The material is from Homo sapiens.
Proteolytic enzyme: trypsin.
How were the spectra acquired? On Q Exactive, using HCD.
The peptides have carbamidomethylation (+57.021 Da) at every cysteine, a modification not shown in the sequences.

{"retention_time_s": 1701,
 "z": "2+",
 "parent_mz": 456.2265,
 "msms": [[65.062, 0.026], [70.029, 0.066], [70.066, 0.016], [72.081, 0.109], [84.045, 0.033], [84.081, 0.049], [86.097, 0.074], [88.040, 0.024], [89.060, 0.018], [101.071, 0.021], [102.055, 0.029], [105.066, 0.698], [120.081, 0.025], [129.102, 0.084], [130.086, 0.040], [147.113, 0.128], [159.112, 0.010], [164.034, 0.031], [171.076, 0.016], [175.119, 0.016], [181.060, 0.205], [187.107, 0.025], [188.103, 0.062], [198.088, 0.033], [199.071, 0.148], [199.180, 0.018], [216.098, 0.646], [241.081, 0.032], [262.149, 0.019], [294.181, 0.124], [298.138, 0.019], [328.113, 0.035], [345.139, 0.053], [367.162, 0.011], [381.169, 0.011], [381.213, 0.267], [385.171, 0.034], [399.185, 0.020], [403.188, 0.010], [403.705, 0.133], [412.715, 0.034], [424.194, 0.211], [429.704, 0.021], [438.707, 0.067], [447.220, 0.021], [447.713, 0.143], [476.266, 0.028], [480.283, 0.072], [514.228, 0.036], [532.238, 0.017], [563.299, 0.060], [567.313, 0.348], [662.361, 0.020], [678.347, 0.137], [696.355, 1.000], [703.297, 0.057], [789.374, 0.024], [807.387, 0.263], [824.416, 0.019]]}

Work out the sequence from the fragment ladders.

Charge 2+ and m/z 456.2265 put the neutral mass of the precursor at 910.438 Da.

In the y series, reading runs from the C-terminus and begins at water plus a proton (19.018):
y1 147.113: +128.095 = K
y2 294.181: +147.068 = F
y3 381.213: +87.032 = S
y4 480.283: +99.070 = V
y5 567.313: +87.030 = S
y6 696.355: +129.042 = E
y7 824.416: +128.061 = Q
Last y -> MH+ (whole peptide): 87.03 = S

b ladder from the N-terminus, baseline proton = 1.007:
b2 216.098: +215.091 = possibly N + T, or Q + S
b3 345.139: +129.041 = E

Spectrum assigned to SQESVSFK (calc. 910.440 Da).

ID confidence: 99%
Fragment matches:
- 696.355: y6
- 216.098: b2
- 567.313: y5
- 381.213: y3
- 807.387: y7-NH3
- 199.071: b2-NH3
- 447.713: prec-NH3++
- 678.347: y6-H2O
- 403.705: y7-H2O++
- 147.113: y1
- 294.181: y2
- 72.081: imm(V)
- 129.102: y1-H2O
- 480.283: y4
- 188.103: a2
- 345.139: b3
- 84.081: imm(K-NH3)
- 130.086: y1-NH3
- 328.113: b3-NH3
- 412.715: y7++
- 84.045: imm(E-H2O)
- 198.088: b2-H2O
- 102.055: imm(E)
- 120.081: imm(F)
- 187.107: internal SV
- 447.220: prec-H2O++
- 101.071: imm(Q)
- 824.416: y7
- 159.112: internal SV-CO